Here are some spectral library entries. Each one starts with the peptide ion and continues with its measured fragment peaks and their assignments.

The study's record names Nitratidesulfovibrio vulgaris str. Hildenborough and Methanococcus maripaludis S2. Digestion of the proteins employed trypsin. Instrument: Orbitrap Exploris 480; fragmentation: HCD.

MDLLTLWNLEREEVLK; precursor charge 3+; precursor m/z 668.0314
765.42 → 1.000 y12(2+)
247.08 → 0.780 b2
821.96 → 0.569 y13(2+)
104.05 → 0.453 immonium M
360.16 → 0.453 b3
878.51 → 0.355 y14(2+)
936.02 → 0.347 y15(2+)
714.90 → 0.292 y11(2+)
658.35 → 0.289 y10(2+)
147.11 → 0.260 y1
260.20 → 0.236 y2
219.08 → 0.208 a2
129.10 → 0.179 y1-H2O
1315.70 → 0.172 y10
1129.62 → 0.155 y9
1383.74 → 0.126
201.07 → 0.125
130.09 → 0.111 y1-NH3
1270.64 → 0.097
159.09 → 0.097 immonium W
174.06 → 0.096
187.14 → 0.095 int(LT-CO)
199.18 → 0.093 int(LL-CO)
902.50 → 0.092 y7
1384.72 → 0.091
1171.58 → 0.090
229.12 → 0.083 int(DL)
215.14 → 0.070 int(LT)
1169.60 → 0.067
359.27 → 0.065 y3
425.24 → 0.063
1496.81 → 0.062
773.46 → 0.060 y6
427.24 → 0.058
328.22 → 0.055 int(LLT)
1056.52 → 0.054
957.45 → 0.053
310.21 → 0.053 int(LLT-H2O)
1284.67 → 0.053
1015.58 → 0.053 y8
227.18 → 0.052 int(LL)
756.41 → 0.052
201.12 → 0.050 int(DL-CO)
342.20 → 0.049 int(DLL)
565.32 → 0.047 y9(2+)
812.96 → 0.047 y13-H2O(2+)
870.47 → 0.040
586.29 → 0.039
1112.60 → 0.039 y9-NH3
443.26 → 0.039
870.01 → 0.038
332.17 → 0.038 a3
1428.80 → 0.038 y11
927.01 → 0.037 y15-H2O(2+)
314.15 → 0.036
1611.84 → 0.036
445.25 → 0.035
756.90 → 0.034 y12-NH3(2+)
488.31 → 0.034 y4
642.84 → 0.033
1512.80 → 0.033 y12-NH3
242.19 → 0.033 y2-H2O
1529.84 → 0.032 y12
120.08 → 0.032
Probability correct: 99%

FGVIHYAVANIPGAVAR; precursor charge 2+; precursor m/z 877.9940
1038.61 → 1.000 y11
1201.67 → 0.975 y12
669.87 → 0.555 y13(2+)
868.50 → 0.547 y9
570.34 → 0.490 y6
967.57 → 0.444 y10
554.31 → 0.432 b5
1338.73 → 0.413 y13
717.38 → 0.395 b6
788.41 → 0.244 b7
526.32 → 0.242 a5
304.17 → 0.240 b3
797.47 → 0.226 y8
887.48 → 0.197 b8
110.07 → 0.177 immonium H
1185.65 → 0.164 b11
689.38 → 0.138 a6
301.13 → 0.120 int(HY)
958.52 → 0.103 b9
683.42 → 0.100 y7
129.10 → 0.094
1072.56 → 0.092 b10
251.15 → 0.092 int(IH)
726.41 → 0.083 y14(2+)
175.12 → 0.069 y1
205.10 → 0.057 b2
509.29 → 0.055
396.20 → 0.055
389.26 → 0.054 a4
760.42 → 0.049 a7
553.31 → 0.047 y6-NH3
414.21 → 0.047 int(IHY)
1366.57 → 0.046
471.24 → 0.045 int(HYAV)
859.49 → 0.045 a8
185.17 → 0.045
769.40 → 0.045
273.14 → 0.044 int(HY-CO)
1298.74 → 0.042
245.13 → 0.040
869.98 → 0.039
358.22 → 0.039
259.15 → 0.037
417.25 → 0.036 b4
584.32 → 0.036 b11-H2O(2+)
372.17 → 0.035 int(HYA)
441.23 → 0.035
1099.58 → 0.033
485.25 → 0.033 int(IHYA)
354.16 → 0.032
115.41 → 0.031
133.53 → 0.030
1170.67 → 0.029
661.36 → 0.029 b13-H2O(2+)
604.29 → 0.027
1099.25 → 0.027
1282.16 → 0.027
804.46 → 0.026 y16(2+)
747.84 → 0.026
217.14 → 0.026
1099.91 → 0.025
473.29 → 0.025 y5
246.16 → 0.025 y2
699.40 → 0.025
Probability correct: 99%

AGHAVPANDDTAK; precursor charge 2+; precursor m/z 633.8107
831.39 → 1.000 y8
337.16 → 0.486 b4
436.23 → 0.472 b5
266.13 → 0.309 b3
930.46 → 0.237 y9
1001.49 → 0.200 y10
569.78 → 0.151 y11(2+)
110.07 → 0.139 immonium H
408.24 → 0.128 a5
309.17 → 0.084 a4
209.10 → 0.064 int(HA)
624.81 → 0.061 parent-H2O(2+)
434.23 → 0.054 y4
513.19 → 0.052 int(PANDD)
405.21 → 0.050
813.38 → 0.050 y8-H2O
319.20 → 0.049 y3
308.17 → 0.041 int(HAV)
248.11 → 0.039 b3-H2O
276.17 → 0.039
147.11 → 0.033 y1
685.28 → 0.033
129.10 → 0.033 y1-H2O
734.33 → 0.032 y7
616.30 → 0.030
218.15 → 0.027 y2
814.37 → 0.026 y8-NH3
398.17 → 0.026 int(PAND)
663.30 → 0.024 y6
290.16 → 0.023
365.20 → 0.022 int(GHAV)
238.13 → 0.021 a3
549.26 → 0.020 y5
580.77 → 0.020
596.23 → 0.020
614.25 → 0.020 int(PANDDT)
667.27 → 0.018
391.21 → 0.018
703.29 → 0.018
436.31 → 0.017
181.11 → 0.017 int(HA-CO)
1120.51 → 0.016 b12
668.26 → 0.016
319.15 → 0.015 b4-H2O
130.09 → 0.015 y1-NH3
598.29 → 0.014 y12(2+)
912.43 → 0.013
948.42 → 0.013 b10
337.11 → 0.013
418.22 → 0.013 b5-H2O
195.09 → 0.012 int(GH)
283.14 → 0.012 int(PAN)
533.29 → 0.012 b6
138.07 → 0.011
1049.46 → 0.011 b11
111.28 → 0.011
103.39 → 0.010
Probability correct: 99%